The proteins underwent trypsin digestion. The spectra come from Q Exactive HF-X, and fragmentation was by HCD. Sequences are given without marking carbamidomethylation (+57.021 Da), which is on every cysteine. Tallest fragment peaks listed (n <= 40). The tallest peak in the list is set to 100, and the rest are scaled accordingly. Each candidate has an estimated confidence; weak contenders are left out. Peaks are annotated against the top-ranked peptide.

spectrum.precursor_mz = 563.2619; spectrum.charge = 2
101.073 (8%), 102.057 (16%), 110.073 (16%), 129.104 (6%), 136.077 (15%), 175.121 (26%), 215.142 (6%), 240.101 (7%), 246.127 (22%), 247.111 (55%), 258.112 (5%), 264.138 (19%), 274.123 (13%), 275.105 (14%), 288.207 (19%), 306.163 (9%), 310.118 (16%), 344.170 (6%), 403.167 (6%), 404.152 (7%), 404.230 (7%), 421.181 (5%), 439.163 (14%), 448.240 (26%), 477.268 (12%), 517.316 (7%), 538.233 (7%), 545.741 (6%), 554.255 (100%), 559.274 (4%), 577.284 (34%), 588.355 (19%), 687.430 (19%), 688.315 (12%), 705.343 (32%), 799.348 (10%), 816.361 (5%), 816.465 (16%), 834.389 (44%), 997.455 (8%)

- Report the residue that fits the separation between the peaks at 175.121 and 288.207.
  Subtraction gives 113.086, which matches the residue mass of leucine or isoleucine (L/I) (113.084).

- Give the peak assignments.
  175.121 = y1 | 288.207 = y2 | 448.240 = y3 | 577.284 = y4 | 705.343 = y5 | 834.389 = y6 | 997.455 = y7 | 421.181 = b3 | 559.274 = y4-H2O | 688.315 = y5-NH3 | 344.170 = y5-H2O(2+) | 274.123 = b2-H2O | 275.105 = b2-NH3 | 403.167 = b3-H2O | 404.152 = b3-NH3 | 101.073 = a1 | 264.138 = a2 | 554.255 = p-H2O(2+) | 240.101 = int(EQ-H2O) | 258.112 = int(EQ) | 102.057 = imm(E) | 136.077 = imm(Y)

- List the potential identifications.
  QYEQECLR (confident)